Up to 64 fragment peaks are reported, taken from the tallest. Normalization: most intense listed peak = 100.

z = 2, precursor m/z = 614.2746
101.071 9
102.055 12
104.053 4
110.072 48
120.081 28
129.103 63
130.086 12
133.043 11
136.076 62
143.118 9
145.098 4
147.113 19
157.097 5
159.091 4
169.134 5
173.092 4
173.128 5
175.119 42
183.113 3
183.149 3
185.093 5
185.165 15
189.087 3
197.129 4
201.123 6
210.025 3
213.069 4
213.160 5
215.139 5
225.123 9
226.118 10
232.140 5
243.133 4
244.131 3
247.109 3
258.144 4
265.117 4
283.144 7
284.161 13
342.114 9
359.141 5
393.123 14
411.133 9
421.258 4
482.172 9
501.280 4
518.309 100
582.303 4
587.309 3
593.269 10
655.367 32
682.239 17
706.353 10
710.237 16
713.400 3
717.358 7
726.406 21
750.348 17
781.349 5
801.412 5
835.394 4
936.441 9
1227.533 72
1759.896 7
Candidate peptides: {"C[Pyro-carbamidomethyl]PTC[Carbamidomethyl]AHPFVR": "leaning"}
Assigned peaks:
101.071 9 none
102.055 12 none
104.053 4 none
110.072 48 imm H
120.081 28 imm F
129.103 63 none
130.086 12 none
133.043 11 imm C(cam)
136.076 62 none
143.118 9 none
145.098 4 none
147.113 19 none
157.097 5 none
159.091 4 none
169.134 5 none
173.092 4 none
173.128 5 none
175.119 42 y1
183.113 3 none
183.149 3 none
185.093 5 none
185.165 15 none
189.087 3 none
197.129 4 none
201.123 6 none
210.025 3 none
213.069 4 a2
213.160 5 none
215.139 5 none
225.123 9 none
226.118 10 none
232.140 5 none
243.133 4 none
244.131 3 none
247.109 3 none
258.144 4 none
265.117 4 none
283.144 7 none
284.161 13 none
342.114 9 b3
359.141 5 internal-PTC[Carbamidomethyl]
393.123 14 none
411.133 9 none
421.258 4 y3
482.172 9 none
501.280 4 y4-NH3
518.309 100 y4
582.303 4 none
587.309 3 none
593.269 10 none
655.367 32 y5
682.239 17 none
706.353 10 none
710.237 16 b6
713.400 3 none
717.358 7 none
726.406 21 y6
750.348 17 none
781.349 5 none
801.412 5 none
835.394 4 none
936.441 9 none
1227.533 72 none
1759.896 7 none

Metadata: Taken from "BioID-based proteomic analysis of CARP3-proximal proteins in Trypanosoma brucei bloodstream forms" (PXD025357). The sample material stems from Trypanosoma brucei. Sample details: material: cells; time: bloodstream form. Digested with trypsin. MS instrument: Q Exactive. Processing: isotope clusters collapsed and converted to charge 1; other peaks left as measured.